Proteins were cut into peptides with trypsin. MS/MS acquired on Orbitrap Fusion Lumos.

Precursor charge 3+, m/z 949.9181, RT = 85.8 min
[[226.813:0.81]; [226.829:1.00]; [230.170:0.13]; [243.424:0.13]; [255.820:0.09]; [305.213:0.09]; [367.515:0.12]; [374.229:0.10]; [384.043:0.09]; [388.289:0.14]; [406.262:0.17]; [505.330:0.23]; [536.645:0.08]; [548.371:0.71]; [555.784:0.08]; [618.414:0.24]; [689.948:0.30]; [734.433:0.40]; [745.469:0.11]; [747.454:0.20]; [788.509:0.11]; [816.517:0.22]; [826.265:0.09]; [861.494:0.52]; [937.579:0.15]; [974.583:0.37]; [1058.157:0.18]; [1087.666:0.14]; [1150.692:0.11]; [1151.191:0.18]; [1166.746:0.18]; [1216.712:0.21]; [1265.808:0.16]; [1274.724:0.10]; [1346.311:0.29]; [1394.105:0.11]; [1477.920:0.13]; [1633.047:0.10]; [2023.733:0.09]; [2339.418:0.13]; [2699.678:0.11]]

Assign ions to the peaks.
548.371	y2
734.433	y4
1166.746	y5
1265.808	y6
689.948	y7^2+
816.517	y10^2+
937.579	y12^2+
406.262	b1
505.330	b2
618.414	b3
747.454	b4
861.494	b5
974.583	b6
1087.666	b7
1216.712	b8
1150.692	b16^2+
305.213	tag ion
1151.191	b16^2+ isotope

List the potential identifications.
(tmtpro)-TVLENIIEGPVIVK(tmtpro)GEPK(tmtpro) [confident, 99%]

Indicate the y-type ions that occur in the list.
y2, y4, y5, y6, y7, y10 and y12.